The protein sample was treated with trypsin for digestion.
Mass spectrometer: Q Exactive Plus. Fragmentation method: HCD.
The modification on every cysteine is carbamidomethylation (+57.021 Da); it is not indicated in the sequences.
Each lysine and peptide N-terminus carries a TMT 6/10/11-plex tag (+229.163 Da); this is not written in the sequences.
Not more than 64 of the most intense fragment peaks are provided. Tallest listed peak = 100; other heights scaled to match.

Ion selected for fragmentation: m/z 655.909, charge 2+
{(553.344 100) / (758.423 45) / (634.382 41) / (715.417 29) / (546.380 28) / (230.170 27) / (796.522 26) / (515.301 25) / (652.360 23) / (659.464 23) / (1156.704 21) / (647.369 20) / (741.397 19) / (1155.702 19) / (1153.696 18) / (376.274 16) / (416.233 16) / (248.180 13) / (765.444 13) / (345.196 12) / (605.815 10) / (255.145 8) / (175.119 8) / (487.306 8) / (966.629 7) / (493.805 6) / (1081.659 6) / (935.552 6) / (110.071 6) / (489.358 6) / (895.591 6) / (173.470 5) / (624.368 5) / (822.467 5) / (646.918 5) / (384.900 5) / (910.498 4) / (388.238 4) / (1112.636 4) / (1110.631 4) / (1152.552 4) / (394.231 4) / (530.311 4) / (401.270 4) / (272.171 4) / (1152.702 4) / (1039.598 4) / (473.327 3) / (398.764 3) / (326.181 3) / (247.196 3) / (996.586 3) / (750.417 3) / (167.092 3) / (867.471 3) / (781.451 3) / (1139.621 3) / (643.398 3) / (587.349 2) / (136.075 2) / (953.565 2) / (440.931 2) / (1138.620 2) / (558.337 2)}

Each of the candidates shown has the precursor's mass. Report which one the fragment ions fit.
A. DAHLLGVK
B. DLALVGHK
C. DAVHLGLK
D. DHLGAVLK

Answer: C

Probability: 0.90
Fragment ions: 376.274 y1 +K, 489.358 y2 +L, 546.380 y3 +G, 659.464 y4 +L, 796.522 y5 +H, 398.764 y5^2, 895.591 y6 +V, 966.629 y7 +A, 345.196 b1 +D, 416.233 b2 +A, 515.301 b3 +V, 652.360 b4 +H, 765.444 b5 +L, 822.467 b6 +G, 935.552 b7 +L, 388.238 a2, 487.306 a3, 624.368 a4, 110.071 imm. H, 230.170 tag ion